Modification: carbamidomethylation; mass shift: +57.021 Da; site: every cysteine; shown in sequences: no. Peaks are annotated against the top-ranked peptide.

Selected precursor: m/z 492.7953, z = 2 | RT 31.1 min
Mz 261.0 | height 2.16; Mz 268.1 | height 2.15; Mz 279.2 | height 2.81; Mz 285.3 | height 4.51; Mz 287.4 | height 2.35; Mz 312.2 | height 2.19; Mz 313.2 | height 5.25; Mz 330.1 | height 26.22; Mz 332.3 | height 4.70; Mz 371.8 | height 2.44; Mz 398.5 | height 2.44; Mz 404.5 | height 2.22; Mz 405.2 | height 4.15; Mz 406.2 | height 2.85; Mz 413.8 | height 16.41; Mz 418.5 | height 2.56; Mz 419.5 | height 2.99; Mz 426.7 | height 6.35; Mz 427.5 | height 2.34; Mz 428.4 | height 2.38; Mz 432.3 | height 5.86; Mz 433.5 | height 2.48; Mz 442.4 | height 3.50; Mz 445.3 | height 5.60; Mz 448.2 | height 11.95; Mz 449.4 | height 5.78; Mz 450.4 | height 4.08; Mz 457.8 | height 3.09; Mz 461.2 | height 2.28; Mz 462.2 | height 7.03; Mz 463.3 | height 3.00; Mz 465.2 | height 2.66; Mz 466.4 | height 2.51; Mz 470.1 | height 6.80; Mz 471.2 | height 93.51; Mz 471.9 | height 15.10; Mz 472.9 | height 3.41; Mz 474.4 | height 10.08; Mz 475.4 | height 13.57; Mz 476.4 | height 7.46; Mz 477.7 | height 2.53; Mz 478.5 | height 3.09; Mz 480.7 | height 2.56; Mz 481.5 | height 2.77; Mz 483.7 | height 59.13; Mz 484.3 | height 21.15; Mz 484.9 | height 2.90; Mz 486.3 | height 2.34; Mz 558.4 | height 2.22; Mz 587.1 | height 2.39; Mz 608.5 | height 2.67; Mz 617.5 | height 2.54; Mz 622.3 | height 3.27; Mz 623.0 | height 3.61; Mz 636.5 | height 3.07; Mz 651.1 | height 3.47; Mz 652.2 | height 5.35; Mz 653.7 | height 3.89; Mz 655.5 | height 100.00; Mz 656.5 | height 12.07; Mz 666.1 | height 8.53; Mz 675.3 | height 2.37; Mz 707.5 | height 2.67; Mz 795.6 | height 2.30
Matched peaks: 655.5: y6; 483.7: parent-H2O^2; 330.1: b3; 413.8: y7^2; 656.5: y6+i; 445.3: y4; 313.2: b3-NH3; 332.3: y3; 636.5: b6-NH3; 558.4: y5; 312.2: b3-H2O
Call: TGK(carb)PILANK - 85%
Modified residues: carbamylation on K3
Calculated monoisotopic mass: 983.5764 Da
Precursor mass error: -0.3 ppm
Share of listed intensity explained: 42%
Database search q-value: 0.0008
From protein: Dihydroorotate dehydrogenase B (NAD(+)), catalytic subunit (pyrD, P25996)
Neutral mass: 983.576 Da

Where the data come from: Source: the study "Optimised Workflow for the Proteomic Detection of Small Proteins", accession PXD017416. The material is from Bacillus subtilis subsp. subtilis str. 168. Sample details: strain: 168 trp+; material: cells; extract: Lys-C digest; method: LTQ Orbitrap Elite, CID. Fragmentation by CID. Low-resolution MS/MS; allow 0.5 m/z on fragment masses.